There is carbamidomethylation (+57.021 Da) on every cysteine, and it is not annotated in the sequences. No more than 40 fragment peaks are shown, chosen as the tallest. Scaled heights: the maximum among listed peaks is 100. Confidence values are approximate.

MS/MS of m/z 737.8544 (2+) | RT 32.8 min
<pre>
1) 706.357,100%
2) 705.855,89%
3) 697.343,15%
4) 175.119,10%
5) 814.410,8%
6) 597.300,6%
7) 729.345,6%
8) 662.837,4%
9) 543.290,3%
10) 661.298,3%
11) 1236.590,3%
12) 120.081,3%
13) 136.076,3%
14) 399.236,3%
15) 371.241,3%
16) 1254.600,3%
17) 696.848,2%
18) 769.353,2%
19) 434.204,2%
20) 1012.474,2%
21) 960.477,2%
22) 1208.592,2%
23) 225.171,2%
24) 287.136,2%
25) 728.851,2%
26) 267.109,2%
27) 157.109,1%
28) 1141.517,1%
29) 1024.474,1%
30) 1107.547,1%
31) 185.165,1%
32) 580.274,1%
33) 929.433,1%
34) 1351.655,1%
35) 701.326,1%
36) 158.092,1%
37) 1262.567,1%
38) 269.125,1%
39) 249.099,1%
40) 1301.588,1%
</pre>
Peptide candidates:
1) RLEM(+15.99)DISYFER (high)
Theoretical neutral mass: 1473.6922 Da; Error: +1.4 ppm
Peak labels:
<pre>
1) 706.357,100% <precursor-CH4SO²⁺ M+1>
2) 705.855,89% <precursor-CH4SO²⁺>
3) 697.343,15% <none>
4) 175.119,10% <y1>
5) 814.410,8% <y6>
6) 597.300,6% <b5-CH4SO>
7) 729.345,6% <precursor-NH3²⁺>
8) 662.837,4% <none>
9) 543.290,3% <none>
10) 661.298,3% <b5>
11) 1236.590,3% <b10-CH4SO>
12) 120.081,3% <imm. F>
13) 136.076,3% <imm. Y>
14) 399.236,3% <b3>
15) 371.241,3% <a3>
16) 1254.600,3% <y10-CH4SO>
17) 696.848,2% <none>
18) 769.353,2% <none>
19) 434.204,2% <y3-NH3>
20) 1012.474,2% <y8-CH4SO>
21) 960.477,2% <b8-CH4SO>
22) 1208.592,2% <none>
23) 225.171,2% <none>
24) 287.136,2% <y2-NH3>
25) 728.851,2% <precursor-H2O²⁺>
26) 267.109,2% <none>
27) 157.109,1% <y1-H2O>
28) 1141.517,1% <y9-CH4SO>
29) 1024.474,1% <b8>
30) 1107.547,1% <b9-CH4SO>
31) 185.165,1% <none>
32) 580.274,1% <none>
33) 929.433,1% <y7>
34) 1351.655,1% <none>
35) 701.326,1% <y5>
36) 158.092,1% <y1-NH3>
37) 1262.567,1% <none>
38) 269.125,1% <none>
39) 249.099,1% <none>
40) 1301.588,1% <none>
</pre>

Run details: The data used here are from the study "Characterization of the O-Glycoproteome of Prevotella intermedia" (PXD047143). Derived from Prevotella intermedia ATCC 25611 = DSM 20706. Sample conditions: strain: ATCC 25611. The protease used was trypsin. Instrument for these spectra: Orbitrap Fusion Lumos.